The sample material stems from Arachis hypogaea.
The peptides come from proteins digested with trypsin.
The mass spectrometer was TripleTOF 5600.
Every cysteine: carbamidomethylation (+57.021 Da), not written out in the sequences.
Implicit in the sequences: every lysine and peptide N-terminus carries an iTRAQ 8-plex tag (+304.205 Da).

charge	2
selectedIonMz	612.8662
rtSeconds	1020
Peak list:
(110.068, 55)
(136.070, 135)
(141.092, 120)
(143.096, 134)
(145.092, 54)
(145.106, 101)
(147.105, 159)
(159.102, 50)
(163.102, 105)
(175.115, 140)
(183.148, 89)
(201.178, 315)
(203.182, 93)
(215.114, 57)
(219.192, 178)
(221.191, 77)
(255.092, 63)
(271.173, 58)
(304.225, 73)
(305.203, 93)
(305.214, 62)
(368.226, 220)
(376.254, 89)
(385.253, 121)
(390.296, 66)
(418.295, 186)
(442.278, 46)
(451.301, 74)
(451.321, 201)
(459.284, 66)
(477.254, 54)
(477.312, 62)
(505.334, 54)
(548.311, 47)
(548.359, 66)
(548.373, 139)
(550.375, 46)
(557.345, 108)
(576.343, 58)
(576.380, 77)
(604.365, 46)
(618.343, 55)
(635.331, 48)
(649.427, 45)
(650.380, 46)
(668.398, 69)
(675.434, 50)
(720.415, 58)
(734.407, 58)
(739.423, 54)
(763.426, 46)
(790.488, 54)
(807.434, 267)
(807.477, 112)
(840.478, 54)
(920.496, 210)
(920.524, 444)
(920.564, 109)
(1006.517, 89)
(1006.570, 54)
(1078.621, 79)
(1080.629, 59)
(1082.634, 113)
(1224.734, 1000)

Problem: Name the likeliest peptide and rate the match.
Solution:
* LSYATPIR (0.99)

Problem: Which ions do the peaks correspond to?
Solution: 1224.734 p | 807.434 y7 | 368.226 y3-NH3 | 418.295 b1 | 385.253 y3 | 557.345 y5 | 668.398 b3 | 390.296 a1 | 305.214 tag ion | 720.415 y6 | 271.173 y2-NH3 | 505.334 b2 | 840.478 b5 | 739.423 b4 | 650.380 b3-H2O

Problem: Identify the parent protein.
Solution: Legume lectin domain-containing protein (Ahy_B09g098661, A0A444XRU7), residues 81 to 88.

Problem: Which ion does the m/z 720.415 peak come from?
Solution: m/z 720.415 is identified as y6, representing the last 6 residues (YATPIR), charge 1+.

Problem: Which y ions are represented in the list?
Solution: y3, y5, y6 and y7.